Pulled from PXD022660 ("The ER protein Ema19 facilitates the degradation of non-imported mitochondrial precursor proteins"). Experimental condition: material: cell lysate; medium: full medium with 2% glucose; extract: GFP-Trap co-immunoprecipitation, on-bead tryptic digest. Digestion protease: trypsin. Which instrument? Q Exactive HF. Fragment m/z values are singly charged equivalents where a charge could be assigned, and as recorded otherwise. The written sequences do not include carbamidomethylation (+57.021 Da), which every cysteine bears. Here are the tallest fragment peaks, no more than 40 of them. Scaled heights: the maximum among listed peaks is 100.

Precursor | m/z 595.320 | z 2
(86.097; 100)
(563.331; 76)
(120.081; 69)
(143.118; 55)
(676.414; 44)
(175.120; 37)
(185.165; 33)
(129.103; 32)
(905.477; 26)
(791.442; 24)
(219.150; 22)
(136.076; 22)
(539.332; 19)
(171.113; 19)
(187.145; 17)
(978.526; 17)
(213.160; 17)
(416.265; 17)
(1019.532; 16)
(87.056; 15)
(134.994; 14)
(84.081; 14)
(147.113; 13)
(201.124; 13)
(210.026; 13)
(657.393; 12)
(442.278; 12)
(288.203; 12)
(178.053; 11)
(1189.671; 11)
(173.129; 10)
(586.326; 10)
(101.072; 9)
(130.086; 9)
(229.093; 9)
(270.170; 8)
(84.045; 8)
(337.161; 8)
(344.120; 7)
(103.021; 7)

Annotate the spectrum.
175.120 y1; 288.203 y2; 416.265 y3; 563.331 y4; 676.414 y5; 791.442 y6; 905.477 y7; 1019.532 y8; 171.113 b2; 143.118 a2; 229.093 int. NN; 344.120 int. NND; 84.045 imm. Q-NH3; 86.097 imm. L/I; 87.056 imm. N; 101.072 imm. Q; 120.081 imm. F

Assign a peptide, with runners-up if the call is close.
{"GLNNDIFQLR": 0.99}

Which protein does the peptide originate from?
Elongator complex protein 5 (IKI1, P38874, Saccharomyces cerevisiae), residues 196 to 205.